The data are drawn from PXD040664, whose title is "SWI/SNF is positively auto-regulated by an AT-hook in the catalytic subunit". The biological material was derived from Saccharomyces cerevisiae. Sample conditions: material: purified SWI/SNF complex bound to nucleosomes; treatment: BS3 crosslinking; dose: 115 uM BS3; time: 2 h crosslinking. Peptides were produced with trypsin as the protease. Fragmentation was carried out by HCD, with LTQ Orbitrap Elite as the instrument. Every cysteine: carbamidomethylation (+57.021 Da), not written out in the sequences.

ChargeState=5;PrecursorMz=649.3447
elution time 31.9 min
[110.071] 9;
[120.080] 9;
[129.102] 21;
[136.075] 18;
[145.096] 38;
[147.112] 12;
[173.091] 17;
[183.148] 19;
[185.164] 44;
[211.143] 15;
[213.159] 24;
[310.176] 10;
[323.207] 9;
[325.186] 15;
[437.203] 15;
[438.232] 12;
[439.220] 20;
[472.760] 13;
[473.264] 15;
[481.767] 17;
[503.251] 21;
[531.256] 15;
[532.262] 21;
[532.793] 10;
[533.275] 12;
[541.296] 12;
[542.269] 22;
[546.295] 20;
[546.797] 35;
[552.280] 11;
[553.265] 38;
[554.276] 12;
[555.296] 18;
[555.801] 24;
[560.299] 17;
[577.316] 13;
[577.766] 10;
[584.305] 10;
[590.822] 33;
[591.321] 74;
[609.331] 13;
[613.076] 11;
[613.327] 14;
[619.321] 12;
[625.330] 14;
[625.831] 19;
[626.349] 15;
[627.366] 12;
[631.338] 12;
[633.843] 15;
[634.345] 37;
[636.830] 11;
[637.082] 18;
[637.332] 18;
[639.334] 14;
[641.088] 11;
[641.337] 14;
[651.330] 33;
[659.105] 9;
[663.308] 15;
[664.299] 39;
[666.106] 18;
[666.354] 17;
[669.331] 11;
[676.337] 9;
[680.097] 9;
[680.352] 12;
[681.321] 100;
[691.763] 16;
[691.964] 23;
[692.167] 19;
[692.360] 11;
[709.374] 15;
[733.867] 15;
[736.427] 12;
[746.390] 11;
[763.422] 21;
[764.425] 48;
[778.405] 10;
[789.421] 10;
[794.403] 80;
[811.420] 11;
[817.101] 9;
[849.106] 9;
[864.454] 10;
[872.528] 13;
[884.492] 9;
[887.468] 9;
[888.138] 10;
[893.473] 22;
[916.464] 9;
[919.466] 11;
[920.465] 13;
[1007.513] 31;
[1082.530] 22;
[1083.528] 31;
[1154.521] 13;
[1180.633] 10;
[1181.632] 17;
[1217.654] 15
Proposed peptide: SNKTHTEQNNPPKPQKPVPLNVLQDQYK (confidence 90%)
Chemical formula: C142H228N42O45; Theoretical neutral mass: 3241.6844 Da; Explained intensity: 29%; Protein match: Transcription regulatory protein SNF2 (SNF2, P22082); Location: 408-435; Taxon: Saccharomyces cerevisiae; Cleavage: one end was not made by the enzyme
Labelled peaks: y1+ = 147.112, y2+ = 310.176, y3+ = 438.232, y4+ = 553.265, y5+ = 681.321, y6+ = 794.403, y7+ = 893.473, y8+ = 1007.513, y10+ = 1217.654, y10++ = 609.331, b6+ = 669.331, b10+ = 1154.521, b10++ = 577.766, b22+++ = 817.101, y1-H2O+ = 129.102, y5-H2O+ = 663.308, y5-NH3+ = 664.299, b6-H2O+ = 651.330, a6+ = 641.337, int(PPK) = 323.207, int(PLN) = 325.186, immonium H = 110.071, immonium Y = 136.075